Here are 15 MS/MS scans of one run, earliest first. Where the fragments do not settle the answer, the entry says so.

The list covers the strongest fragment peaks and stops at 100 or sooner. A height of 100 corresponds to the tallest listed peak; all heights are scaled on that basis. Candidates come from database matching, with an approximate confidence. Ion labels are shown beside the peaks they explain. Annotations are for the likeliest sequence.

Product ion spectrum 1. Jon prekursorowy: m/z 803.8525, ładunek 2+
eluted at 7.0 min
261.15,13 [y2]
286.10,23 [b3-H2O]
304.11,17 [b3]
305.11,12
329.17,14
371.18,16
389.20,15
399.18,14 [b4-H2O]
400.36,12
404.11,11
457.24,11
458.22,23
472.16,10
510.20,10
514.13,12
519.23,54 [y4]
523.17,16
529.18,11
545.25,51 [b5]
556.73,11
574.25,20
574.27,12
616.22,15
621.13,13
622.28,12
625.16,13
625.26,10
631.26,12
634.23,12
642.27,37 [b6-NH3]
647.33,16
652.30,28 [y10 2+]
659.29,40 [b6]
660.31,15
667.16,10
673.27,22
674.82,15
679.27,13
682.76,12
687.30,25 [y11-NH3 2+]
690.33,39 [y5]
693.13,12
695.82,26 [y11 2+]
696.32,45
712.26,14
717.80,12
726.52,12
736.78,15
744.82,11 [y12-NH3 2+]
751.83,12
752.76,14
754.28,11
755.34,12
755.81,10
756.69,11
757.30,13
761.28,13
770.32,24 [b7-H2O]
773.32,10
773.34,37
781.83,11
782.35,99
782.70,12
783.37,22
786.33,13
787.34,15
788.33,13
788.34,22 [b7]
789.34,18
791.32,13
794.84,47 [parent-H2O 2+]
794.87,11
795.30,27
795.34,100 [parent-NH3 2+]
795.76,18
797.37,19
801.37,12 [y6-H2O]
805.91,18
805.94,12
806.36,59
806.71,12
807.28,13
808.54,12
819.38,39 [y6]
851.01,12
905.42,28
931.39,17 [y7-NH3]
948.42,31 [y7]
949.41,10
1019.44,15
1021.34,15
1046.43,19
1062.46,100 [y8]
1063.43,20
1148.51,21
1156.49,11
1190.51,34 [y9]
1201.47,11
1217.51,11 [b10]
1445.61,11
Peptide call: TDSLQNEEK[+43.0058]EENK (probable)

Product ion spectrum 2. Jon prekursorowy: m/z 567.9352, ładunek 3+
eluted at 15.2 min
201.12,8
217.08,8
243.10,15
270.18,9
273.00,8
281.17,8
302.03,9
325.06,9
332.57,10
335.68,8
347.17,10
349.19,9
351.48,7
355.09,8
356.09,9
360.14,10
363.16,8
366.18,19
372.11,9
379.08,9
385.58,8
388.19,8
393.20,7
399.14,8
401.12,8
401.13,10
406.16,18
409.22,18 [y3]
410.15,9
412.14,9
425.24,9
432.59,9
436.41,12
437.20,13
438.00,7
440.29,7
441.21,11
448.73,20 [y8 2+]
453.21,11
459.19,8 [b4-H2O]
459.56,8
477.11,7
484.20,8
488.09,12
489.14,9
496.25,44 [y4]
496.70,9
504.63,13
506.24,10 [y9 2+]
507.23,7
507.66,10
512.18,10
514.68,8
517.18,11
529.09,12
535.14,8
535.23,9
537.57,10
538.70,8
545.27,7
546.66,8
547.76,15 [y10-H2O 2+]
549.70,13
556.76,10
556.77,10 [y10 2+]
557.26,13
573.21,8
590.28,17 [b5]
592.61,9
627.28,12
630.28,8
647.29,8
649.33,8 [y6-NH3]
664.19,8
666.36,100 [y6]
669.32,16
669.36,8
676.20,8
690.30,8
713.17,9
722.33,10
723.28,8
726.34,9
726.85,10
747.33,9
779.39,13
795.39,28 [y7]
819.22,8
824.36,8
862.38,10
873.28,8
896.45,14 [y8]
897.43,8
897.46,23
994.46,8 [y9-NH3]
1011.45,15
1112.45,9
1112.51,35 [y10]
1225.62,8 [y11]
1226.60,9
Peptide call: AYNQITDTEGISHPR (probable)

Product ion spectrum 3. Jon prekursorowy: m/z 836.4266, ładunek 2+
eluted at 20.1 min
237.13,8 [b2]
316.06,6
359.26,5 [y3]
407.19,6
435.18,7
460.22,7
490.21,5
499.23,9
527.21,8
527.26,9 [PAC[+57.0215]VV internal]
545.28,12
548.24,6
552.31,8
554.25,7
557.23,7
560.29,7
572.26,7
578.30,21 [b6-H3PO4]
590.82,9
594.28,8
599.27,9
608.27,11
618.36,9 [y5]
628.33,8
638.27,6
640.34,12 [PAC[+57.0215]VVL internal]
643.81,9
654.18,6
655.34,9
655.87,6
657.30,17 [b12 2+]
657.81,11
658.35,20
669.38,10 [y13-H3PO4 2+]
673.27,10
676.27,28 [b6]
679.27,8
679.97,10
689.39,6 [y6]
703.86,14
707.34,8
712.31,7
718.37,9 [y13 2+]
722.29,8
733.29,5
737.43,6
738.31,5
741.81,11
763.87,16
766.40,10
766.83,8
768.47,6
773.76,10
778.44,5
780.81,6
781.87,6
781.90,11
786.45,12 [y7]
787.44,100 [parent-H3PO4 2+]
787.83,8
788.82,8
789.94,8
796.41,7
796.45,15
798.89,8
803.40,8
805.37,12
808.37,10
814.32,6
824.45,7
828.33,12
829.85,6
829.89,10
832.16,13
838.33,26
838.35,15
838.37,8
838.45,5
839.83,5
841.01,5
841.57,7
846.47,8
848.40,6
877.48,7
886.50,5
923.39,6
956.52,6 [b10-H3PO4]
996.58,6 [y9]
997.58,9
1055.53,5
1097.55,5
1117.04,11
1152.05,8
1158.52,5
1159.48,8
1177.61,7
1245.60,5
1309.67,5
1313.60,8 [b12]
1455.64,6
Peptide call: VHS[+79.9663]SGKPIPAC[+57.0215]VVLK (possible) or VHSS[+79.9663]GKPIPAC[+57.0215]VVLK (unlikely)

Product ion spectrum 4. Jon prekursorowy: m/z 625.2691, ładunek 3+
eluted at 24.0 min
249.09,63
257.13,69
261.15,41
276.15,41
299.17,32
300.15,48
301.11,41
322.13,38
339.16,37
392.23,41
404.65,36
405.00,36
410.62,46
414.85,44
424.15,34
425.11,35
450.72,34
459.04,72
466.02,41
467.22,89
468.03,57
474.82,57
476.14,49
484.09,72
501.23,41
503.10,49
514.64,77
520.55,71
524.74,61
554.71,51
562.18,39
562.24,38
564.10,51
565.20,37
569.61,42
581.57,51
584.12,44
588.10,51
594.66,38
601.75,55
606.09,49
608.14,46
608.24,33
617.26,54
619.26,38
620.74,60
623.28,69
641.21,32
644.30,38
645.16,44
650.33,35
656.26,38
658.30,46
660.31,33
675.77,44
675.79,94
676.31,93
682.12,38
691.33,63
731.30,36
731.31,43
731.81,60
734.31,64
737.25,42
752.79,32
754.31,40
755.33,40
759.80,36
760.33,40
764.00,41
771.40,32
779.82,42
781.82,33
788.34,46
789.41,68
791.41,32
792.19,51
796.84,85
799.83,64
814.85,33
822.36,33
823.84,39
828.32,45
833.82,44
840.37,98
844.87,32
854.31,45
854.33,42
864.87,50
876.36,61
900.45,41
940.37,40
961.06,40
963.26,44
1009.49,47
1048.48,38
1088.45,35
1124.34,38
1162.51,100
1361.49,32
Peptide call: no peptide assigned

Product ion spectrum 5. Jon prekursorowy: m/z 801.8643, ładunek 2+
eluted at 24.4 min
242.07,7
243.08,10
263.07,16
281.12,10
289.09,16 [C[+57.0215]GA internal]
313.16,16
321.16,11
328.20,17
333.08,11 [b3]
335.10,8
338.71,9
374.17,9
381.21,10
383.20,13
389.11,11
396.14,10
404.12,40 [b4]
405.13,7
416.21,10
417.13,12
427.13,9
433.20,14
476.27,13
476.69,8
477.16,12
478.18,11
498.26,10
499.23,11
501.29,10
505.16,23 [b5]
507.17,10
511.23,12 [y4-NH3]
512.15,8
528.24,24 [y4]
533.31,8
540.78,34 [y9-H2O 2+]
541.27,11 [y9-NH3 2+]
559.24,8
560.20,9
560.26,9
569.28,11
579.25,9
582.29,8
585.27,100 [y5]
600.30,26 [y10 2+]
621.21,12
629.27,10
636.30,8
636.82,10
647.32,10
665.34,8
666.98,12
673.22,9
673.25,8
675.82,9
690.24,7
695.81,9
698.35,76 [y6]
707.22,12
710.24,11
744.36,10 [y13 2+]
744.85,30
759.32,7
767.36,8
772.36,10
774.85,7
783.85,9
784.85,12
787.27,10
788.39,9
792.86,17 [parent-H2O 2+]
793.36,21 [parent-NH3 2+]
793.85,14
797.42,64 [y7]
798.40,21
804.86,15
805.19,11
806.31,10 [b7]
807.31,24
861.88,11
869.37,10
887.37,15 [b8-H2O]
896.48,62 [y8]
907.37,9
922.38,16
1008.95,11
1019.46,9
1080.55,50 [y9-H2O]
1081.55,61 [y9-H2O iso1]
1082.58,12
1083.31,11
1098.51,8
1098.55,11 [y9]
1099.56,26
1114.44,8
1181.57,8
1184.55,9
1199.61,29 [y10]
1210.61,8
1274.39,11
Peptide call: DC[+57.0215]GATW[+15.9949]VVLGHSER (probable)

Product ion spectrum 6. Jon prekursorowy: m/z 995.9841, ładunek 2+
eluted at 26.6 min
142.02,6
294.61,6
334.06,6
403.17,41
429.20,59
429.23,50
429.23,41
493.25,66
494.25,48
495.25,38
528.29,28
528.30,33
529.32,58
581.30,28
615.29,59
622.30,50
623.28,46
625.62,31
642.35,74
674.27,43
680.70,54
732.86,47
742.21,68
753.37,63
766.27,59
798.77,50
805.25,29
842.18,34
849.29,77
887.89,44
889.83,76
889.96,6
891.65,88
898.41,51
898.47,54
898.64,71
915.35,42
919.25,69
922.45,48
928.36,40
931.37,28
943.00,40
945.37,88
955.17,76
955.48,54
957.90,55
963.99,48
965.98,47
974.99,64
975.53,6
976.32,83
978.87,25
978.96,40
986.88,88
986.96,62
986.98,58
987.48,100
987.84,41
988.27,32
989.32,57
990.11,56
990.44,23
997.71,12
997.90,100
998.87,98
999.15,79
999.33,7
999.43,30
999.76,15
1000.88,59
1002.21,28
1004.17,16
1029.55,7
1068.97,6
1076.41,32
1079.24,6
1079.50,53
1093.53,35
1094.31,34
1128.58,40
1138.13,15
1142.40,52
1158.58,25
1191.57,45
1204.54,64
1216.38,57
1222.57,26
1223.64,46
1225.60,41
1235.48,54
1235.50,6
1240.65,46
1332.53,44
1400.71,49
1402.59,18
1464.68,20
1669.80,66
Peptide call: unidentified

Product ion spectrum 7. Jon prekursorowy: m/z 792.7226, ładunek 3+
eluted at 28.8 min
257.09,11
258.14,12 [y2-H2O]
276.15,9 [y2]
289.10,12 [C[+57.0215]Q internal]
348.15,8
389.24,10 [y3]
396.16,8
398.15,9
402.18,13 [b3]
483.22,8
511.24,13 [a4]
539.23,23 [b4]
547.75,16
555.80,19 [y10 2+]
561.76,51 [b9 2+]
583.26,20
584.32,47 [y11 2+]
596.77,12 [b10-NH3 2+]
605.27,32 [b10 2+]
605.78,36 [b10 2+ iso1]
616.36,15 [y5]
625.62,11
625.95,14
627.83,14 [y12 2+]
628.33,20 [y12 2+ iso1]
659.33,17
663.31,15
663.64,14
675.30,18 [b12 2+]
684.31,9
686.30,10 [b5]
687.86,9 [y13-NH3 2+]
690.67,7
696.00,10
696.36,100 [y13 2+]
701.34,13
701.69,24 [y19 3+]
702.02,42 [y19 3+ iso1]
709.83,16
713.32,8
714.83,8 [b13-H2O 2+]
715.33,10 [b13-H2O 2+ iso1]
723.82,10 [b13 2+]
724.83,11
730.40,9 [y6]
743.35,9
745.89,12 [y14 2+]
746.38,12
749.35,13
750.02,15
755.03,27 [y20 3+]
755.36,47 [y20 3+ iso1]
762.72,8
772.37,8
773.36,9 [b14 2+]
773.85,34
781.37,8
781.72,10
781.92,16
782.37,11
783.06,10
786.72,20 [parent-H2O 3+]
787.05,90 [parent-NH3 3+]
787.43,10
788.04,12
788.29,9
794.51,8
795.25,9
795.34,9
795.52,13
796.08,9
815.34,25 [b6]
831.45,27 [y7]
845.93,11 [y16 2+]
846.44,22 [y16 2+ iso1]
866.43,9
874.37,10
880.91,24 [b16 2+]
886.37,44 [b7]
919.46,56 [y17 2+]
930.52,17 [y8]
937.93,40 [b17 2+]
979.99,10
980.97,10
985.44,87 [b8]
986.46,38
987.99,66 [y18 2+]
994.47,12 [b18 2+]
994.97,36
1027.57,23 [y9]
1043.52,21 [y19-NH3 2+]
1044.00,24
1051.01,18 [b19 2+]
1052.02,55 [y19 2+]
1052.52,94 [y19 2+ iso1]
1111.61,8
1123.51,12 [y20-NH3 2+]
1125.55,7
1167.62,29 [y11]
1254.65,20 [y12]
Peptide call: LC[+57.0215]QHFEAVHSGT[-18.0106]PVTNNLLEK (probable)

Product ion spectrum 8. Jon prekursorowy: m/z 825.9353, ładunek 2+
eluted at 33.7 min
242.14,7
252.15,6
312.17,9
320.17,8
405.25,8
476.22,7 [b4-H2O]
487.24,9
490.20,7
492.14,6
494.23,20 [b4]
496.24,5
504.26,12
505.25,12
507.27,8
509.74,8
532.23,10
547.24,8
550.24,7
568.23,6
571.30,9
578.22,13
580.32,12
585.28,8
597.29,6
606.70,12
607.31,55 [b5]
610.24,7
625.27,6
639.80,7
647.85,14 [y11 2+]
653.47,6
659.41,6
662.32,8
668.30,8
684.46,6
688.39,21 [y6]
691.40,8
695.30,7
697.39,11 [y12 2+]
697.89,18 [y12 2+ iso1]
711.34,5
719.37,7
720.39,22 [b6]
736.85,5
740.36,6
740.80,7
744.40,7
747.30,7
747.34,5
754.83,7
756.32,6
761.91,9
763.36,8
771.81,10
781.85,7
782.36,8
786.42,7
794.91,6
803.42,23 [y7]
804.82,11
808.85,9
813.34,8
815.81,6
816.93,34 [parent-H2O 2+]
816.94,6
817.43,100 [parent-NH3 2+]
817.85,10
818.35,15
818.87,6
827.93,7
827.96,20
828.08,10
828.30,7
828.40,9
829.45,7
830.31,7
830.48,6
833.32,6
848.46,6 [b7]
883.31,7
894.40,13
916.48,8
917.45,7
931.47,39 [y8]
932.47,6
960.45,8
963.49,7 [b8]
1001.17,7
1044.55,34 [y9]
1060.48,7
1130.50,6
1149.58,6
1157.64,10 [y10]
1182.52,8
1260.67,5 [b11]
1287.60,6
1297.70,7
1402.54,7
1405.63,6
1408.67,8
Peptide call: EQVHLIQN[+0.9840]AIIESR (confident)

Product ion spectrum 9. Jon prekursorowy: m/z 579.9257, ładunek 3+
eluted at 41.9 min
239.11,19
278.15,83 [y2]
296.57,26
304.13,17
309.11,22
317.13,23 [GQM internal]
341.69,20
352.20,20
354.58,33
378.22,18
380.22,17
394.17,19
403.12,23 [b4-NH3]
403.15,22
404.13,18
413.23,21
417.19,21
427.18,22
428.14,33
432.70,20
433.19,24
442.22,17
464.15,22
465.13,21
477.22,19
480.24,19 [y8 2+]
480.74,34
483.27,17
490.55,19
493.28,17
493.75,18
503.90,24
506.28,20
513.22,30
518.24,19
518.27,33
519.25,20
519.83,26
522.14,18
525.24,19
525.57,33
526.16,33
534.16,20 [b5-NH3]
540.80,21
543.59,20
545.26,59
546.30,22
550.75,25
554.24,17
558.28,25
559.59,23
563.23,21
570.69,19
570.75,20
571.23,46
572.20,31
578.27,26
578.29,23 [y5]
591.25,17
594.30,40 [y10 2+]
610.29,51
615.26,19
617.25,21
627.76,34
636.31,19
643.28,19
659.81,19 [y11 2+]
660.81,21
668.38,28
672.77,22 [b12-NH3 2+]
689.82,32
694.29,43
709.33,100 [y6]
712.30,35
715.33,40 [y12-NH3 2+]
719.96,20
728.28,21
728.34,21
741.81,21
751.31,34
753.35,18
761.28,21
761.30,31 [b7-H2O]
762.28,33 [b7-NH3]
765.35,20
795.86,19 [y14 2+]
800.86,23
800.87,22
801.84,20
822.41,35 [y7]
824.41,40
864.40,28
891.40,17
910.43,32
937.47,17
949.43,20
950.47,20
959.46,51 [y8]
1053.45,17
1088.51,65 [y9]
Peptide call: M[+15.9949]SGQMVEHLMNSVMK (probable)

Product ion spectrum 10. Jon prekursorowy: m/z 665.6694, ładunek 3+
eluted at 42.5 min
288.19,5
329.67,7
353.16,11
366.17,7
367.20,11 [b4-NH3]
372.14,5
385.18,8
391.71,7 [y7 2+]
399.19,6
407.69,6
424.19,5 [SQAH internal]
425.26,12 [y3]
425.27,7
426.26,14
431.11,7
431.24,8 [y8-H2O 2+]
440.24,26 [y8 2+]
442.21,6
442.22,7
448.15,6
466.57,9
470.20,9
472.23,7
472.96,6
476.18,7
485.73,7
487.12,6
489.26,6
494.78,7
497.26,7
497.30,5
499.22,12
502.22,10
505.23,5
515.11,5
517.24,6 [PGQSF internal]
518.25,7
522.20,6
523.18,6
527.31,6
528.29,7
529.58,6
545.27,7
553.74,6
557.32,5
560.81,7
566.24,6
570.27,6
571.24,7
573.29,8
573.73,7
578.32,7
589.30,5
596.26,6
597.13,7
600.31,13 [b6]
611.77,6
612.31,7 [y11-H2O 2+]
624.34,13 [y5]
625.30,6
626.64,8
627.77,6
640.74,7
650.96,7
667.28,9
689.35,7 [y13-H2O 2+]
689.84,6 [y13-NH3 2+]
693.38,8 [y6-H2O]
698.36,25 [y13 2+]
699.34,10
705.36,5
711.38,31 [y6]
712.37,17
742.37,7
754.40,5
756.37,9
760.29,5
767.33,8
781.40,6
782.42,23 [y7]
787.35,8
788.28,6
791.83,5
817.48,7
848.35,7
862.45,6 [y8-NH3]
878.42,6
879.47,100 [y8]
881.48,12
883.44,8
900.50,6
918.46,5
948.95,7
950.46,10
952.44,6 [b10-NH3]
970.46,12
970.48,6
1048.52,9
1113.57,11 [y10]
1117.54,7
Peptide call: VGLNFS[-18.0106]PGQSFPASQAHLR (unlikely)

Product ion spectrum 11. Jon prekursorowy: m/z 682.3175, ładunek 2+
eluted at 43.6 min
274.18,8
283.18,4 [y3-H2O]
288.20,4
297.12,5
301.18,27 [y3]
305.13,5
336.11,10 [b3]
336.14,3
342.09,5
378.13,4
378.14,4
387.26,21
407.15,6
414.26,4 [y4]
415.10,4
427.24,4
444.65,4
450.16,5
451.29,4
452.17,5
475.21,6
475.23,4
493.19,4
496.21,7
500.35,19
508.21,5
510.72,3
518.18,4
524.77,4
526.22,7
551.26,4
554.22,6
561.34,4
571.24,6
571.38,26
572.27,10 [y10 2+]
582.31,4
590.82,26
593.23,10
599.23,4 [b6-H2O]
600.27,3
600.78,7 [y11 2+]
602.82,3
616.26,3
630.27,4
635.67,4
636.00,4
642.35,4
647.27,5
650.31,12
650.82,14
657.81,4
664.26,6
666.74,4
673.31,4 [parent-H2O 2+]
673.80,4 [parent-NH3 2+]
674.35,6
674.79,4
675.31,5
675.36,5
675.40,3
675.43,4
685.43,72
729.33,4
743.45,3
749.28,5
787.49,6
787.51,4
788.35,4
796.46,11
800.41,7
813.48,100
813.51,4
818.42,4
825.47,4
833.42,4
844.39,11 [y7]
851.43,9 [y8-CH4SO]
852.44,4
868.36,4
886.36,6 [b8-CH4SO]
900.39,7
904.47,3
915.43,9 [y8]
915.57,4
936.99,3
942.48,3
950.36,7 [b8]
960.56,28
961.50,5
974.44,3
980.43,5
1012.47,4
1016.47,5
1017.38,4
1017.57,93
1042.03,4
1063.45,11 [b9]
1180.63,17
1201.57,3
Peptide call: YGDLAN[-17.0265]WM[+15.9949]IPGK (unlikely) or YGDLAN[-17.0265]W[+15.9949]MIPGK (unlikely)

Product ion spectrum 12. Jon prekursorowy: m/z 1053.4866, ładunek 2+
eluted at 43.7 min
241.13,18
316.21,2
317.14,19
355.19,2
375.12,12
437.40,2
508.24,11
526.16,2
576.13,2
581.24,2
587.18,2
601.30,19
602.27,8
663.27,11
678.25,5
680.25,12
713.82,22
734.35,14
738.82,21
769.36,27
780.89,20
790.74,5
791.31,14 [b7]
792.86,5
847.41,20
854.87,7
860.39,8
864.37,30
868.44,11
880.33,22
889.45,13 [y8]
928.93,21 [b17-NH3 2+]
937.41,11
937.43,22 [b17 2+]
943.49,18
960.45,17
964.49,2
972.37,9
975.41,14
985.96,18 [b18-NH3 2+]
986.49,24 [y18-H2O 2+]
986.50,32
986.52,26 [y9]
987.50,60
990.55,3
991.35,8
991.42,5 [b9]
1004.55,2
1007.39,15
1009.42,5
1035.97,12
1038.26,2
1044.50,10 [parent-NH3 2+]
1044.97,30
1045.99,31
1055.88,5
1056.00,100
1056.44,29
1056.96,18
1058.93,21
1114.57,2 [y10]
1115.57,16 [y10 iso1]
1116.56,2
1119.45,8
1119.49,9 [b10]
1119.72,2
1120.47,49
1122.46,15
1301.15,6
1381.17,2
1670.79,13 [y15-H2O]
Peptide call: DAVMEMNSIQPPKETTTNV with an M+1 precursor (possible) or DAVMEMNSIQPPKETTTN[+0.9840]V (unlikely)

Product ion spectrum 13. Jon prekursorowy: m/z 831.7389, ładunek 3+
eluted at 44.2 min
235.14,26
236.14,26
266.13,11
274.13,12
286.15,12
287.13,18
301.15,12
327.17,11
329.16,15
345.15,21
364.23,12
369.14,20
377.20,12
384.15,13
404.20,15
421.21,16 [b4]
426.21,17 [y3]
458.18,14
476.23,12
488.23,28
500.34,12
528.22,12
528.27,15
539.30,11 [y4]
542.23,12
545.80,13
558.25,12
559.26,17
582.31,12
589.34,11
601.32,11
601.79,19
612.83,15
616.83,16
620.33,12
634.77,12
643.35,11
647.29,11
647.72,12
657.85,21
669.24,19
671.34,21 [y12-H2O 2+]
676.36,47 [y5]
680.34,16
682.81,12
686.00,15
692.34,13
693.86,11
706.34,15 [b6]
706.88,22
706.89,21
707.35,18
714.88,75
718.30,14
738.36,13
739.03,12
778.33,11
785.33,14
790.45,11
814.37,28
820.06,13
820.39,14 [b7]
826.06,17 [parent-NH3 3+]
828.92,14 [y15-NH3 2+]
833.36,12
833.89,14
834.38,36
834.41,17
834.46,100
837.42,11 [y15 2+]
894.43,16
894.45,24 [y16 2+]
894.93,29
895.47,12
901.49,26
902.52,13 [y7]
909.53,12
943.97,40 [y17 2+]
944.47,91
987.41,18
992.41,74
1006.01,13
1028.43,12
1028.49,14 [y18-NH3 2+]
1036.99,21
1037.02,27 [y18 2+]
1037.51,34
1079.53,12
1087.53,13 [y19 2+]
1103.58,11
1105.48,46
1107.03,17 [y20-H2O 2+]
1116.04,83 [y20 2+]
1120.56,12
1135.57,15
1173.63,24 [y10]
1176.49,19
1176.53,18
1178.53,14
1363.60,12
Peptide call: YVGTWVNGQ[+0.9840]QEGAAELIHLNHR (unlikely) or YVGTWVNGQQ[+0.9840]EGAAELIHLNHR (unlikely) or YVGTWVN[+0.9840]GQQEGAAELIHLNHR (unlikely)

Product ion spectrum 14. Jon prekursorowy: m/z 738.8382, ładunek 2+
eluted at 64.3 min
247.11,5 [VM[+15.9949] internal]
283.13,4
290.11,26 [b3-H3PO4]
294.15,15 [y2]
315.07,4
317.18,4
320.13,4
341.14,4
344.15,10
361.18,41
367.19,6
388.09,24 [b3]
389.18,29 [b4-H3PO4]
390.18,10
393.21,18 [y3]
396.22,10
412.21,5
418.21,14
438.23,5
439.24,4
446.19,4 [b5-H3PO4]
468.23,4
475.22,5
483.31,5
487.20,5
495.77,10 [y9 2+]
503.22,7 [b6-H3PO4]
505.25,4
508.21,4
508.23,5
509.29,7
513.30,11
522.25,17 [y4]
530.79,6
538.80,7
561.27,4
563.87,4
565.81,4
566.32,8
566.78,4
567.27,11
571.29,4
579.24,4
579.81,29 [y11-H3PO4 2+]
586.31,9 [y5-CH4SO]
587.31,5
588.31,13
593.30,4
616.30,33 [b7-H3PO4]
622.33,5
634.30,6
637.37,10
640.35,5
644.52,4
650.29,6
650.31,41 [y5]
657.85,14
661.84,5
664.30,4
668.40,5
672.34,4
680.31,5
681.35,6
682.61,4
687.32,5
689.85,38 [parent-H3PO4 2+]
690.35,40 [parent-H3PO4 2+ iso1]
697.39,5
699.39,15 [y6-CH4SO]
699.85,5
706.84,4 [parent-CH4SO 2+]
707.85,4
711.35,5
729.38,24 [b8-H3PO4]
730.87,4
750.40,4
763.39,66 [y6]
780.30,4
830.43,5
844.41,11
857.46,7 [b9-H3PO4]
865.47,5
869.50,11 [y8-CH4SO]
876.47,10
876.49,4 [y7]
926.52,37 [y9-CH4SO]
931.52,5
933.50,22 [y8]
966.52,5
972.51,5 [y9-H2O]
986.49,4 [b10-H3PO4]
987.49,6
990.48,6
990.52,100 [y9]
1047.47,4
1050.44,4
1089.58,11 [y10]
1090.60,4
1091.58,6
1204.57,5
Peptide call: GYS[+79.9663]VGGLLQEVM[+15.9949]K (confident)

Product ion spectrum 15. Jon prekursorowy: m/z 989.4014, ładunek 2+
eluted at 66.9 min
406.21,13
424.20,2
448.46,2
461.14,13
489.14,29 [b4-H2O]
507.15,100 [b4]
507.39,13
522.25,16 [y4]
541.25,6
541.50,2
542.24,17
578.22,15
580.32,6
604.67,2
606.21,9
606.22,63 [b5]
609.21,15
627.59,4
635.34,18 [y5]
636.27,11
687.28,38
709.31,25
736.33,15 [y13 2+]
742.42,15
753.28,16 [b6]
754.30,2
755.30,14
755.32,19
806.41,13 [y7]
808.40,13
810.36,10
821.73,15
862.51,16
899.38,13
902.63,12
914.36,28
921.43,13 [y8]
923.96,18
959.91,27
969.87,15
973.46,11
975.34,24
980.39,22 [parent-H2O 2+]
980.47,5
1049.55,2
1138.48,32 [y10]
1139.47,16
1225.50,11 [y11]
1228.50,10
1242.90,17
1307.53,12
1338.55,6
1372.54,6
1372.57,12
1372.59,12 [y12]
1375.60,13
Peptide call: C[+39.9949]ESFVFSGC[+57.0215]DGNLNNFK (unlikely)

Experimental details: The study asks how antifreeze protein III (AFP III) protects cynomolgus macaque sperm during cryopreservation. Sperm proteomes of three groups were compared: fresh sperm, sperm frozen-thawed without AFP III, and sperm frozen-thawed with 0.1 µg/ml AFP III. Sample details: organism: Macaca fascicularis; material: sperm. Proteolytic enzyme: trypsin. Instrument | timsTOF Pro.